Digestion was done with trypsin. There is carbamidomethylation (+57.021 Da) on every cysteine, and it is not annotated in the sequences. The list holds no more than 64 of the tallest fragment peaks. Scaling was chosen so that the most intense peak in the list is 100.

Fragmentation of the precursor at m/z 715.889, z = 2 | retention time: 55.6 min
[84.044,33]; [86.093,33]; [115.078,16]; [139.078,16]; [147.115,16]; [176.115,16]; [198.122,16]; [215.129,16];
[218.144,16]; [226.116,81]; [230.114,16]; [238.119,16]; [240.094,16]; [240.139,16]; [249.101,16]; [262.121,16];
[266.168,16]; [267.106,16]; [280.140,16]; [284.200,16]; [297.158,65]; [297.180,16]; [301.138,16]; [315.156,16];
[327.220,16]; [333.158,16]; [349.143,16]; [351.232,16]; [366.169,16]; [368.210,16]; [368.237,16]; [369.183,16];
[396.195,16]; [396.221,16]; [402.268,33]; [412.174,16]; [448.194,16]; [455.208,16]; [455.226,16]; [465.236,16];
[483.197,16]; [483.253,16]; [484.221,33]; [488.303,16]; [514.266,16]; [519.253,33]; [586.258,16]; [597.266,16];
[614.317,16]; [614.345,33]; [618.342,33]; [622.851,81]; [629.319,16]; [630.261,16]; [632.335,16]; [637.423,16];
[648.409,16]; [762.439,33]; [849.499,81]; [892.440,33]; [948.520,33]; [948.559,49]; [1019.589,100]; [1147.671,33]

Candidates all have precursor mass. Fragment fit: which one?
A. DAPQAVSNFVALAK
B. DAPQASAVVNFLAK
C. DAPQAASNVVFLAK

The answer is A, DAPQAVSNFVALAK. Matched b and y ions by option: 8 for A, 4 for B and 4 for C.

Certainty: high, 99%
Ions assigned: 1019.589 y10+, 622.851 y12++, 849.499 y8+, 297.158 int. APQ, 948.559 y9+, 84.044 immonium Q-NH3, 402.268 y4+, 614.345 y12-NH3++, 762.439 y7+, 147.115 y1+, 483.253 int. PQAVS, 648.409 y6+